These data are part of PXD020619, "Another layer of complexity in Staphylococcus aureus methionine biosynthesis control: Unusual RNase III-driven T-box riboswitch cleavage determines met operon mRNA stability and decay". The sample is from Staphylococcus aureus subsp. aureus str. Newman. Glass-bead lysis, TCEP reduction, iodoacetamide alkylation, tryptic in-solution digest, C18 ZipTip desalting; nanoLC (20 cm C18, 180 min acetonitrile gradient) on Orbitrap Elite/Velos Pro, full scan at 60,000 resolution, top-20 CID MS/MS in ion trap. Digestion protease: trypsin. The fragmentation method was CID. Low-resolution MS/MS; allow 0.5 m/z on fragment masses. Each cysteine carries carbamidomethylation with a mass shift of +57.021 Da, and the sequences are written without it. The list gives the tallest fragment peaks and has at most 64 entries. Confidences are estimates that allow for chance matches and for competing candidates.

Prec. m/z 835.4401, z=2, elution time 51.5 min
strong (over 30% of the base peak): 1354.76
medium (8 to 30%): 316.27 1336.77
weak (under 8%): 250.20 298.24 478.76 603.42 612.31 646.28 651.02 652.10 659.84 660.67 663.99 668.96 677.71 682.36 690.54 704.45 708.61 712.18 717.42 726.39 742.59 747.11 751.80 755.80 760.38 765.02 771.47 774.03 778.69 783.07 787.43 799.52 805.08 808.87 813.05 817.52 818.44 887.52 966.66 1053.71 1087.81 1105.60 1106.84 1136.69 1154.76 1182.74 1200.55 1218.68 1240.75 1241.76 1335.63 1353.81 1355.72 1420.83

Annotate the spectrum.
| m/z | ion |
|---|---|
| 316.27 | y(3) +PIS |
| 1420.83 | y(14) |
| 778.69 | b(7) |
| 966.66 | b(9) +TS |
| 1241.76 | b(12) +STS |
| 1354.76 | b(13) +I |
| 783.07 | b(15) 2+ +PI |
| 1218.68 | y(12)-H2O |
| 1336.77 | b(13)-H2O |
| 1355.72 | b(13) 13C |

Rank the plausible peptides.
IK(+8.01)PSNETTSSTSIPIS
Est. probability: 99%